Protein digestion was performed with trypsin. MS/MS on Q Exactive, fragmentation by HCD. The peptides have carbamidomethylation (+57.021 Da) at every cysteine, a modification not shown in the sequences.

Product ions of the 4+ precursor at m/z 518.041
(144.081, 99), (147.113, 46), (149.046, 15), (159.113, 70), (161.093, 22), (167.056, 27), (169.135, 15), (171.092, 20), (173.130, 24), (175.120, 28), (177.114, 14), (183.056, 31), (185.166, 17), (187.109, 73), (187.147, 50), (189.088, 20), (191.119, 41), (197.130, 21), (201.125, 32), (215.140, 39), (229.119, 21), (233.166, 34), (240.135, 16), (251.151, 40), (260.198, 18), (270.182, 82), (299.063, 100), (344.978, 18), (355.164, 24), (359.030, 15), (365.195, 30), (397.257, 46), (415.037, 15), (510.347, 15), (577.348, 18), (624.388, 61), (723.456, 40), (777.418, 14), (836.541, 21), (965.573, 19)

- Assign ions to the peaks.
  y1 147.113, y2 260.198, y3 397.257, y4 510.347, y5 624.388, y6 723.456, y7 836.541, y8 965.573, b2 215.140, b2-H2O 197.130, a2 187.147, int(NIH) 365.195

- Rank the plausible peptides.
  ITSVSEKEMVELVNIHLK
Assignment confidence: very high

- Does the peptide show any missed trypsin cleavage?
  1: after K7.

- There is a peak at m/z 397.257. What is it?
  The peak at m/z 397.257 comes from y3, that is, the last 3 residues (HLK), charge 1+.

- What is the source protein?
  Citrate (Re)-synthase (cimA, A0A2C9CFY0, Kuenenia stuttgartiensis), residues 435 to 452.

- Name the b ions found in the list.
  b2.